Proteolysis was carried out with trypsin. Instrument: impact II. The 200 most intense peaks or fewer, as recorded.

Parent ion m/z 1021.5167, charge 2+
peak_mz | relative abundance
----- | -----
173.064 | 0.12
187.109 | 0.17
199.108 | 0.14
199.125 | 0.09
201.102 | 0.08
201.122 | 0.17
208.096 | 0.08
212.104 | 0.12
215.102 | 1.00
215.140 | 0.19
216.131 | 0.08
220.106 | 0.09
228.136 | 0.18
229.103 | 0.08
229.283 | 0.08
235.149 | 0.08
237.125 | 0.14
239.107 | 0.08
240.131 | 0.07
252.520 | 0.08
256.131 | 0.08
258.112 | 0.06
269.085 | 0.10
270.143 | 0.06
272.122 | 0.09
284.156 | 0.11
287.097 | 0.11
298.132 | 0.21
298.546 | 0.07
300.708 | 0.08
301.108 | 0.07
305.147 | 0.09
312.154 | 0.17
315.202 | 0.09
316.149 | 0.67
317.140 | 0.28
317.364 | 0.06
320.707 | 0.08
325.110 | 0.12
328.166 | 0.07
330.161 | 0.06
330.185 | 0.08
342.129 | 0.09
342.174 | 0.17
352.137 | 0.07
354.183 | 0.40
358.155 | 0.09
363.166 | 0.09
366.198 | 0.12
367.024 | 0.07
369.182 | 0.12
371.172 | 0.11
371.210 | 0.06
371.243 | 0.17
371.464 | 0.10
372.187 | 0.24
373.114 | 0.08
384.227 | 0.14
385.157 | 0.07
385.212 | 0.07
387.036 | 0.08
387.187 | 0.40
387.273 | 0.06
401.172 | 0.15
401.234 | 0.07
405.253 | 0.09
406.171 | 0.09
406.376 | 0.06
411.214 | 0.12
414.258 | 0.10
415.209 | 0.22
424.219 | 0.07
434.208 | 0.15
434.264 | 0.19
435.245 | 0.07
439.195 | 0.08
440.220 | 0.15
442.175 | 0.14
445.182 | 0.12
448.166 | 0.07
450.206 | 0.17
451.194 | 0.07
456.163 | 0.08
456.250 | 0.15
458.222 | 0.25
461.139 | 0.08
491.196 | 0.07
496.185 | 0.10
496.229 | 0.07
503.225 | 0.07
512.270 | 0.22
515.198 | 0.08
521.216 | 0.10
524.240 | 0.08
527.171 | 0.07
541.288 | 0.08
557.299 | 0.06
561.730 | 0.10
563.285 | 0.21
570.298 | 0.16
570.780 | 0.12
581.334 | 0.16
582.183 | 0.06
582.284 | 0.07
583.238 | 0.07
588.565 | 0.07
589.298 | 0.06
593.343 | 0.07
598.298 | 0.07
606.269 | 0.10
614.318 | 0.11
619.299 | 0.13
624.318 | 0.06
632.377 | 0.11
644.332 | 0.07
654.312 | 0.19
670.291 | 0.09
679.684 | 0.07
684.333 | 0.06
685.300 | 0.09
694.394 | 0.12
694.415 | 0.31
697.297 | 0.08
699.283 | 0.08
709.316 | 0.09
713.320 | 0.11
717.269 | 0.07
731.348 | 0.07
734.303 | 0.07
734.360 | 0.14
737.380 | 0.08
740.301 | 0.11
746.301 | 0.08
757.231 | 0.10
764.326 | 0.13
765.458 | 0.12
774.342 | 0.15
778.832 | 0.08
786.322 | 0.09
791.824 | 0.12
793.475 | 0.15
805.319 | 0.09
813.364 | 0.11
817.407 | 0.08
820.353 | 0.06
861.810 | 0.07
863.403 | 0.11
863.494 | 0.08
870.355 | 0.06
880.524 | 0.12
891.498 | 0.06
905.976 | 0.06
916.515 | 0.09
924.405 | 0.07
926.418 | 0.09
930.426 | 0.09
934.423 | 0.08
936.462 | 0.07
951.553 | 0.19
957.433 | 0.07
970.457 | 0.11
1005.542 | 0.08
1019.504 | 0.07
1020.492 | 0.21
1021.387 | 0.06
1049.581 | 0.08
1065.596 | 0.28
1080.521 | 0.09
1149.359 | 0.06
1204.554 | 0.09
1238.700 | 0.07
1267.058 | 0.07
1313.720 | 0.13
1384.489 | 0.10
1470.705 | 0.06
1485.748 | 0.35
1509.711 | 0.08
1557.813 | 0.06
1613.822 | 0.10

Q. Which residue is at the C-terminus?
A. Lysine (K)

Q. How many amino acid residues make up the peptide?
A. It contains 20 residues.

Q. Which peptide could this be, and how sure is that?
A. VDTLGAGDTFNASVIFSLSK
Confidence: 99%
Competing matches: none found

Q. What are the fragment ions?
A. 434.264: y4+, 581.334: y5+, 694.415: y6+, 793.475: y7+, 880.524: y8+, 951.553: y9+, 1065.596: y10+, 1313.720: y12+, 1485.748: y14+, 1613.822: y16+, 215.102: b2+, 316.149: b3+, 557.299: b6+, 614.318: b7+, 216.131: y2-H2O+, 863.494: y8-NH3+, 905.976: y18-NH3++, 187.109: a2+, 363.166: internal TFN, 372.187: internal NASV, 387.187: internal DTLG

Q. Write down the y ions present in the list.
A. y4, y5, y6, y7, y8, y9, y10, y12, y14 and y16.

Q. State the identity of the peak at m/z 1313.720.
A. m/z 1313.720 represents y12+, namely the last 12 residues (TFNASVIFSLSK), charge 1+.

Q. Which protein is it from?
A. Ketohexokinase (Khk, Q02974), residues 251 to 270; the same sequence is also encoded elsewhere (other genes: 1).